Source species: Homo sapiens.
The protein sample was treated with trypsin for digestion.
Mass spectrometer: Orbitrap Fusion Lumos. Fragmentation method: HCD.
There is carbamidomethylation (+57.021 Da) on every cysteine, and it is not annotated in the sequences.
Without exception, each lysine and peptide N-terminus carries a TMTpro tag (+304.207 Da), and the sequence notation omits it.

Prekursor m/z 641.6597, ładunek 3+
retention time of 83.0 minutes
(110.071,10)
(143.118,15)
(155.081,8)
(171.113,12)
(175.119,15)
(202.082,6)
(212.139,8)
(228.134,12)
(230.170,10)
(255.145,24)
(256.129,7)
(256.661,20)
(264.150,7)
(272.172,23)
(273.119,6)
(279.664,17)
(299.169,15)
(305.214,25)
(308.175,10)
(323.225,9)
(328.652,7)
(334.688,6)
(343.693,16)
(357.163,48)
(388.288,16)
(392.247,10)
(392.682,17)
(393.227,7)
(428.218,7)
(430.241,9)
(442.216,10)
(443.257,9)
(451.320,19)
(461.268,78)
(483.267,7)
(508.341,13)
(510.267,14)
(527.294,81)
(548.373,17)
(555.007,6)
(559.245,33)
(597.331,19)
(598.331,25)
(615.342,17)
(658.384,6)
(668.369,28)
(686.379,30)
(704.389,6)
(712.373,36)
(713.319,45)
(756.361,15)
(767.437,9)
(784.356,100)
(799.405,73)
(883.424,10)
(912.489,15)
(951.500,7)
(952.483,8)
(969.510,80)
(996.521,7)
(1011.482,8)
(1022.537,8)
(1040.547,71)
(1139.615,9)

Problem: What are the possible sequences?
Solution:
- SS[Phospho]PGAVAGLSNAPGTPR (confident)

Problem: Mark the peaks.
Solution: y1 at 175.12 | y2 at 272.17 | y4 at 430.24 | y5 at 527.29 | y5^2 at 264.15 | y6 at 598.33 | y7 at 712.37 | y8 at 799.41 | y9 at 912.49 | y10 at 969.51 | y11 at 1040.55 | y12 at 1139.62 | b1 at 392.25 | b2 at 559.25 | b4 at 713.32 | b5 at 784.36 | b6 at 883.42 | b8 at 1011.48 | y2-NH3 at 255.15 | y5-NH3 at 510.27 | y10-H2O at 951.50 | y10-NH3 at 952.48 | y11-H2O at 1022.54 | b2-H3PO4 at 461.27 | b4-H3PO4 at 615.34 | b5-H3PO4 at 686.38 | a5 at 756.36 | int AV-CO at 143.12 | int PG at 155.08 | int AV at 171.11 | int SN at 202.08 | int GAV at 228.13 | int PGT at 256.13 | int SNA at 273.12 | int GAVA at 299.17 | intact tag at 305.21

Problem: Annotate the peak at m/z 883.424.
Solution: The ion observed at m/z 883.424 is b6. It represents the first 6 residues (SSPGAV), charge 1+.

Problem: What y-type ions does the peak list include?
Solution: y1, y2, y4, y5, y6, y7, y8, y9, y10, y11 and y12.

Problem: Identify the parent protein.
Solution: Single-stranded DNA-binding protein 4 (SSBP4, Q9BWG4), residues 341 to 357.

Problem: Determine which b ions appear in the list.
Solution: b1, b2, b4, b5, b6 and b8.